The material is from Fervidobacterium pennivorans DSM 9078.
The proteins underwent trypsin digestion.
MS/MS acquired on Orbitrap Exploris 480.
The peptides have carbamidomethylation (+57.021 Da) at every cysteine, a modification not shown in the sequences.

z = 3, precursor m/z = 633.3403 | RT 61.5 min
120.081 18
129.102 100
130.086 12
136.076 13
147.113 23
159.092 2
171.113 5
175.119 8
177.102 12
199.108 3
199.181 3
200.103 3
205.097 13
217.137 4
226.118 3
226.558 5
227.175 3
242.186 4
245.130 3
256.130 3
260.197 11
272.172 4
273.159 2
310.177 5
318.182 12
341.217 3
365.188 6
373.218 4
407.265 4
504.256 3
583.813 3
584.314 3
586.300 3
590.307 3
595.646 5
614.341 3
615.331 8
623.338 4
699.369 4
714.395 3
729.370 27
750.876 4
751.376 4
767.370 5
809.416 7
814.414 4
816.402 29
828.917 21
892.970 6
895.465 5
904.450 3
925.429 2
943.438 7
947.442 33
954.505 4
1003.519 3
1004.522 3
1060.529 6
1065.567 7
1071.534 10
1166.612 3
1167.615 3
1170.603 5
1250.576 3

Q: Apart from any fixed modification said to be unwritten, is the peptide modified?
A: None.

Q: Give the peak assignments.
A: 147.113 y1; 260.197 y2; 407.265 y3; 699.369 y5; 943.438 y7; 1071.534 y8; 1170.603 y9; 750.876 y12 2+; 828.917 y14 2+; 892.970 y15 2+; 595.646 y15 3+; 242.186 b2; 615.331 b6; 129.102 y1-H2O; 130.086 y1-NH3; 925.429 y7-H2O; 120.081 imm F; 136.076 imm Y; 751.376 y12 2+ M+1

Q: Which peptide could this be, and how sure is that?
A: IKGVGCLVKEDYEFLK 99%
Further peaks fit a co-eluting peptide: GFIMSPQMTPR, charge 2, m/z 632.81; its peaks: 175.119 y1; 205.097 b2; 272.172 y2; 318.182 b3; 373.218 y3; 504.256 y4; 729.370 y6; 816.402 y7; 947.442 y8; 1060.529 y9